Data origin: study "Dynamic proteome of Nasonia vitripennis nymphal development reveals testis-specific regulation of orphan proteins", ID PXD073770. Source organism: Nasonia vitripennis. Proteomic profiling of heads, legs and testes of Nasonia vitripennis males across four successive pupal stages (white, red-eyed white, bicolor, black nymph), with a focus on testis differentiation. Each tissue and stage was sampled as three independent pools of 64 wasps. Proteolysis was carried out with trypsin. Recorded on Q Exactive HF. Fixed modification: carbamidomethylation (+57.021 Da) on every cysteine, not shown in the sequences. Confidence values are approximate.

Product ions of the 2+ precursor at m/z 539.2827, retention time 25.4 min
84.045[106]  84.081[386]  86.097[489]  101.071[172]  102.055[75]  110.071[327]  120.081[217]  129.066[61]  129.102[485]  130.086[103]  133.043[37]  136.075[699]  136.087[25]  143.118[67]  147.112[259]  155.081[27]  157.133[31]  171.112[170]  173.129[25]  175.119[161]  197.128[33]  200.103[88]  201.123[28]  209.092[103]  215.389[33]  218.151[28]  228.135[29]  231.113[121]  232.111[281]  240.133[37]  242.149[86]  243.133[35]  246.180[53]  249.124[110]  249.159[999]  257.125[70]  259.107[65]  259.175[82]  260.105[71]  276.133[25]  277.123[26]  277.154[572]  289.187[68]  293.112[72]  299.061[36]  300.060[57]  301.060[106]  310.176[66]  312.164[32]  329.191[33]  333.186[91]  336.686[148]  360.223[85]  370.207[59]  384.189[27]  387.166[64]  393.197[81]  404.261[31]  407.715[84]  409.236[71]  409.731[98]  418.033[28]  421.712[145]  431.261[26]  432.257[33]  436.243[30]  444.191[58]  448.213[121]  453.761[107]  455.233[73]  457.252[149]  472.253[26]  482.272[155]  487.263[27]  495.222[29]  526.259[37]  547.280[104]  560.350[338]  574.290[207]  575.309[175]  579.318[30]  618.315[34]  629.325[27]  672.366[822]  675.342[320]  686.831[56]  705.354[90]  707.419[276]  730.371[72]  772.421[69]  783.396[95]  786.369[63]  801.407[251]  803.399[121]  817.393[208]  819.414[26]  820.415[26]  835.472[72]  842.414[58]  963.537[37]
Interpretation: YLEPGSAAAAK, probability 99%
Share of listed intensity explained: 46%
Backbone bonds with an ion: 8 of 10
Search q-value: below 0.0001
Neutral mass: 1076.551 Da
Peaks accounted for: 84.045 E-H2O immonium, 84.081 K-NH3 immonium, 86.097 L/I immonium, 102.055 E immonium, 129.102 y1-H2O, 130.086 y1-NH3, 136.075 Y immonium, 147.112 y1, 201.123 y2-NH3, 218.151 y2, 249.159 a2, 277.154 b2, 289.187 y3, 336.686 y8++, 360.223 y4, 384.189 int PGSAA, 431.261 y5, 575.309 y7, 672.366 y8, 783.396 y9-H2O, 801.407 y9
Probable co-eluting peptide: EFQGAVDSAR [z=2] - 175.119 y1, 333.186 y3, 448.213 y4, 547.280 y5, 618.315 y6, 675.342 y7, 803.399 y8